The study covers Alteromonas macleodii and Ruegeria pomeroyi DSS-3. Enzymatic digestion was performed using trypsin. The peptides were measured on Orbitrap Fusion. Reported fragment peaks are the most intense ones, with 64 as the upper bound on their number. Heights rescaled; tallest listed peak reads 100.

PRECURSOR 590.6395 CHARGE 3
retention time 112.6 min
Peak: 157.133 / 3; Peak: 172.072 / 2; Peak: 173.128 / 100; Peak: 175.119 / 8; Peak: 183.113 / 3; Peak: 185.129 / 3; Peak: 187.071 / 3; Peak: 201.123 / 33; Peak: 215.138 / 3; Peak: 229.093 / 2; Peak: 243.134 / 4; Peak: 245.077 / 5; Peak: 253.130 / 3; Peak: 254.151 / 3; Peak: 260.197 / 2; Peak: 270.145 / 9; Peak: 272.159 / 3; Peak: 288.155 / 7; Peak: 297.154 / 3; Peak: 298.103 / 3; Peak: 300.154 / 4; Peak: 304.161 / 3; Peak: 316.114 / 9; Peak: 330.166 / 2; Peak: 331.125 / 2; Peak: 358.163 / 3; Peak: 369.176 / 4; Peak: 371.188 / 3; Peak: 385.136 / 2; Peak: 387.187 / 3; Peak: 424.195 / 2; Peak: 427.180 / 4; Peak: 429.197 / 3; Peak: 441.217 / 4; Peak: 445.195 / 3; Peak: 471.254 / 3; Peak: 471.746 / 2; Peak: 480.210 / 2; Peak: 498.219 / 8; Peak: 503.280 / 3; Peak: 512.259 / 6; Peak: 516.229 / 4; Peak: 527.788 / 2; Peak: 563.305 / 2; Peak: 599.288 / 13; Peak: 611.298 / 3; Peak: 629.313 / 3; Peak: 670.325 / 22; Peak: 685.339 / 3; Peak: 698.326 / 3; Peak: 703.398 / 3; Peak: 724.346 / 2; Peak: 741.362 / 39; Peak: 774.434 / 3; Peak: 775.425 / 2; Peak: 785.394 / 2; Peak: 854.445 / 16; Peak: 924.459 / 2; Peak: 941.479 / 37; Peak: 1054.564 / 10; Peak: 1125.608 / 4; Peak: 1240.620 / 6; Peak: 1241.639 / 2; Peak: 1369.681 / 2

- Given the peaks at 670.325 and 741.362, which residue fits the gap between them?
  The residue matching the gap of 71.037 is alanine (A), residue mass 71.037.

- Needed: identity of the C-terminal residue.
  That is arginine (R).

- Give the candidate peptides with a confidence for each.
  1. SLSLEDALSIAASAHER (prob. 99%)

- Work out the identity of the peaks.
  157.133,internal AL-28
173.128,a2
175.119,y1
183.113,b2-18
185.129,internal AL
187.071,internal DA
201.123,b2
215.138,internal LE-28
243.134,internal LE
245.077,internal ED
254.151,internal ALS-18
270.145,b3-18
272.159,internal ALS
288.155,b3
298.103,internal EDA-18
300.154,internal DAL
304.161,y2
316.114,internal EDA
330.166,internal SLE
358.163,internal LED
371.188,y7^2+
387.187,internal DALS
424.195,y3-17
429.197,internal LEDA
441.217,y3
445.195,internal SLED
512.259,y4
527.788,y10^2+
563.305,y11^2+
599.288,y5
670.325,y6
685.339,y13^2+
698.326,b7-18
724.346,y7-17
741.362,y7
785.394,y15^2+
854.445,y8
924.459,y9-17
941.479,y9
1054.564,y10
1125.608,y11
1240.620,y12
1369.681,y13

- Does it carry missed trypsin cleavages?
  Zero missed sites.